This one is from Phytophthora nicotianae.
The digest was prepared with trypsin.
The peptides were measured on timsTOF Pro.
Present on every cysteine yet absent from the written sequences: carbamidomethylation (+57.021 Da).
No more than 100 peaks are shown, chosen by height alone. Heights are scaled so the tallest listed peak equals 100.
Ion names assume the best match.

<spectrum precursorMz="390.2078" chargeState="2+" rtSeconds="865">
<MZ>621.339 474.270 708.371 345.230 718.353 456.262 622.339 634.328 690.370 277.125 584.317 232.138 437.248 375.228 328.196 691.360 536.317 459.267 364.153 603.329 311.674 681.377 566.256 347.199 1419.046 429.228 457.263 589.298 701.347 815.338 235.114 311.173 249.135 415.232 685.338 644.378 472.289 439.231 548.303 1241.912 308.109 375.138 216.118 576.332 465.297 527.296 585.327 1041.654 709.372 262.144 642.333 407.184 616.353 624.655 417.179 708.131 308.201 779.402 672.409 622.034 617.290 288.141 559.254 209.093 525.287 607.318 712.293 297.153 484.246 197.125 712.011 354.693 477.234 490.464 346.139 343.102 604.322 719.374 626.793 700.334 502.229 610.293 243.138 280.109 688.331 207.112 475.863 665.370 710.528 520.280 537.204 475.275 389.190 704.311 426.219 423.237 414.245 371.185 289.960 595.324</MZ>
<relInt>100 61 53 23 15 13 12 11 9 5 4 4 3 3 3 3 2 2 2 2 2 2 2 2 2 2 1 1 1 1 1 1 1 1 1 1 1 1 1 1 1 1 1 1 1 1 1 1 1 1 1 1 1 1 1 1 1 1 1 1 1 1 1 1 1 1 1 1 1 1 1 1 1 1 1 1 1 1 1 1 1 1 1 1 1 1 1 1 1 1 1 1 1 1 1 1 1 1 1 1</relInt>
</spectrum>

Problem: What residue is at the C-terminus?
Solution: Arginine [R].

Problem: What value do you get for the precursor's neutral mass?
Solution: 778.401 Da, where the mass equals 2 times (m/z − 1.00728).

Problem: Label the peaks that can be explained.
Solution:
311.173	y5++
328.196	y3-NH3
345.230	y3
346.139	int SFE-H2O
354.693	y6++
364.153	int SFE
417.179	b4-H2O
456.262	y4-H2O
457.263	y4-H2O isotope
474.270	y4
475.275	y4 isotope
477.234	int SFEI
603.329	y5-H2O
621.339	y5
622.339	y5 isotope
708.371	y6
709.372	y6 isotope

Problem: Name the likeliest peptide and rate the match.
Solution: ASFEIGR
Confidence: confident, 99%

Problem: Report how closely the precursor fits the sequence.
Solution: Expected m/z 390.2060; deviation +4.7 ppm.